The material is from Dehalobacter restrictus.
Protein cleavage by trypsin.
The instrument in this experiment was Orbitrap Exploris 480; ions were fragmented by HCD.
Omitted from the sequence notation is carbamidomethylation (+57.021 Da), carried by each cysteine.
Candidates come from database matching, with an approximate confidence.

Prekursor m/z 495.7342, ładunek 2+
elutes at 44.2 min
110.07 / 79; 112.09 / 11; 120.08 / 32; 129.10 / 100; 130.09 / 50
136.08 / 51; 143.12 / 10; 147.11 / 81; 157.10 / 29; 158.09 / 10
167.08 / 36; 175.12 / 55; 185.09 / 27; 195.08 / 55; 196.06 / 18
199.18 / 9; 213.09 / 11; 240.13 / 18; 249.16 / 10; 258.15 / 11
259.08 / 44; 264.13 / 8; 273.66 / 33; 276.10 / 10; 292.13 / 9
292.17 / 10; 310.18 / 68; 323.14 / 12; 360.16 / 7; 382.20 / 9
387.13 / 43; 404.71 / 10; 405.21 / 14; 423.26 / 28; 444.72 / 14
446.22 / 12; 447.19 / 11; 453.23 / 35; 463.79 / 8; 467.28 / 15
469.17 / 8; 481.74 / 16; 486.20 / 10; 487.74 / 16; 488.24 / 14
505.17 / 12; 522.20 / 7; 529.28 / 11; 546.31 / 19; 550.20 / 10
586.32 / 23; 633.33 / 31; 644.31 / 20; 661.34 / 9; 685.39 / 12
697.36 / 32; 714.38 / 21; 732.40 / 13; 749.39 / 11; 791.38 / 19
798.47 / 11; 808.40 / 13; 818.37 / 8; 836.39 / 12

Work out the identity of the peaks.
129.10 is y1-H2O, 130.09 is y1-NH3, 136.08 is Y immonium, 147.11 is y1, 213.09 is b2-CH4SO, 259.08 is b2-H2O, 292.17 is y2-H2O, 310.18 is y2, 387.13 is b3-H2O, 405.21 is int. QYL, 423.26 is y3, 550.20 is b4-H2O, 586.32 is y4, 697.36 is y5-NH3, 714.38 is y5

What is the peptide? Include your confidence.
{"EM[Oxidation]QYLYK": 0.99}

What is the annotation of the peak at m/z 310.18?
The peak at m/z 310.18 belongs to y2, i.e. the last 2 residues (YK), charge 1+.

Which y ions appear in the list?
y1, y2, y3, y4 and y5.

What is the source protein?
Elongation factor P (efp, A0A857DIC0), residues 69 to 75.